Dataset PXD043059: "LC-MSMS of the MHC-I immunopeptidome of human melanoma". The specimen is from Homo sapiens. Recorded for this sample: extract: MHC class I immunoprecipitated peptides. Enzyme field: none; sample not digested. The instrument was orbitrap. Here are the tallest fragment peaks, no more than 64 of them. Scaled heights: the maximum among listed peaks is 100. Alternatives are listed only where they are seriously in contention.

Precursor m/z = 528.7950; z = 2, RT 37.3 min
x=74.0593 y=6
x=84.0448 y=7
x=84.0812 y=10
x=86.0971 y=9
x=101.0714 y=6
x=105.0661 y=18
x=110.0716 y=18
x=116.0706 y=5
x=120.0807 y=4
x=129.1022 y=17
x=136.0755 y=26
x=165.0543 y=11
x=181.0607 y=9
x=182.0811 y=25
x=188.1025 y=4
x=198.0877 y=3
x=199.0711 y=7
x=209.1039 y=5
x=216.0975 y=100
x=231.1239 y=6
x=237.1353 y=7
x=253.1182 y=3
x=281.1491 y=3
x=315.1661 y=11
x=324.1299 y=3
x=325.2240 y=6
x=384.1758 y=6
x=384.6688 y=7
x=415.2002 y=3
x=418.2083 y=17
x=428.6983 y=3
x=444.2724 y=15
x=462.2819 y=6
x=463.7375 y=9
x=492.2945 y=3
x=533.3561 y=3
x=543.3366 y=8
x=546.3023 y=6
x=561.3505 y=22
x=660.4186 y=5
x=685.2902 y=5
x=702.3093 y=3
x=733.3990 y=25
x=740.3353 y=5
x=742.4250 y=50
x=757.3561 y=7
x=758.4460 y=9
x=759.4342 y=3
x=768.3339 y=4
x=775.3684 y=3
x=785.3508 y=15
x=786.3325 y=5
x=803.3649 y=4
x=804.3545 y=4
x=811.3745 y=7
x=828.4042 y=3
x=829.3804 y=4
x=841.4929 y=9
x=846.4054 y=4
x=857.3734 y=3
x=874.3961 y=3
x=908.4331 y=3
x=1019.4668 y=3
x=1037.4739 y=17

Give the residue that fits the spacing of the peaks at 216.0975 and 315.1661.
It works out to 99.0686, which fits valine (V) (residue mass 99.0684).

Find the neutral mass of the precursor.
The value is 1055.575 Da, the product of (m/z − 1.00728) and 2.

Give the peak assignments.
- 182.0811: y1 +Y
- 281.1491: y2 +V
- 418.2083: y3 +H
- 546.3023: y4 +K
- 742.4250: y6 +PV
- 841.4929: y7 +V
- 216.0975: b2 +SQ
- 315.1661: b3 +V
- 198.0877: b2-H2O
- 199.0711: b2-NH3
- 188.1025: a2
- 237.1353: internal-HV
- 325.2240: internal-PVK
- 462.2819: internal-PVKH
- 561.3505: internal-PVKHV
- 84.0448: imm Q-NH3
- 84.0812: imm K-NH3
- 101.0714: imm Q
- 110.0716: imm H
- 136.0755: imm Y

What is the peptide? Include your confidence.
SQVPVKHVY (prob. 99%)

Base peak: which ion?
m/z 216.0975: b2, the first 2 residues (SQ), charge 1+.

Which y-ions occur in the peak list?
y1, y2, y3, y4, y6 and y7.

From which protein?
BTB/POZ domain-containing protein KCTD5 (KCTD5, Q9NXV2), residues 150 to 158.

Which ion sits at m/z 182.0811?
That's y1 at m/z 182.0811, in other words the last residue (Y), charge 1+.